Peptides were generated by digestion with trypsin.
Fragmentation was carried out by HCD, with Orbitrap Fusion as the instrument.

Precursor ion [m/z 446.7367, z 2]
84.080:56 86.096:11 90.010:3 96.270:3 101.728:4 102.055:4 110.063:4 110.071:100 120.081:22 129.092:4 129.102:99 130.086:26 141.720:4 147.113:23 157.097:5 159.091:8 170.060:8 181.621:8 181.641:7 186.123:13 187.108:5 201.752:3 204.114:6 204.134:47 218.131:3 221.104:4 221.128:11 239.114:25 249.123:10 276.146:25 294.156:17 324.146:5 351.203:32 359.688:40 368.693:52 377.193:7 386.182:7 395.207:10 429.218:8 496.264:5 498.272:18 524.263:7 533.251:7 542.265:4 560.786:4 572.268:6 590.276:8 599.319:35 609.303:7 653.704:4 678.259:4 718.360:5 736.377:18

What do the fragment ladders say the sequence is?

A precursor at m/z 446.7367 with charge 2+ means a neutral mass of 891.459 Da.

y ladder (C-terminus first), start = water + proton (19.018):
y1 147.113: +128.095 = K
y2 204.134: +57.021 = G
y3 351.203: +147.069 = F
y4 498.272: +147.069 = F
y5 599.319: +101.047 = T
y6 736.377: +137.058 = H
From the last y ion up to MH+: 156.09 = a gap consistent with R, or G + V

b-ion series, N-terminus onward, starting at 1.007 (a proton):
b? 157.097: +156.090 = a gap consistent with R, or G + V
b? 294.156: +137.059 = H
b? 395.207: +101.051 = T

These singly charged ions give only part of the sequence: (156.090 Da)HTFFGK.

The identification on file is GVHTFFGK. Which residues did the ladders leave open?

Gap 156.090 -> GV (156.090)
Peptide mass: 891.460 Da (calculated).

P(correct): 0.99
Annotation: 84.08: Imm-K-NH3, 110.07: Imm-H, 120.08: Imm-F, 129.10: a2, 130.09: y1-NH3, 147.11: y1, 157.10: b2, 186.12: y2-H2O, 187.11: y2-NH3, 204.13: y2, 221.10: int(HT-H2O), 221.13: int(TF-CO), 239.11: int(HT), 249.12: int(TF), 276.15: b3-H2O, 294.16: b3, 351.20: y3, 359.69: y6-H2O++, 368.69: y6++, 377.19: b4-H2O, 386.18: int(HTF), 395.21: b4, 498.27: y4, 524.26: b5-H2O, 533.25: int(HTFF), 599.32: y5, 718.36: y6-H2O, 736.38: y6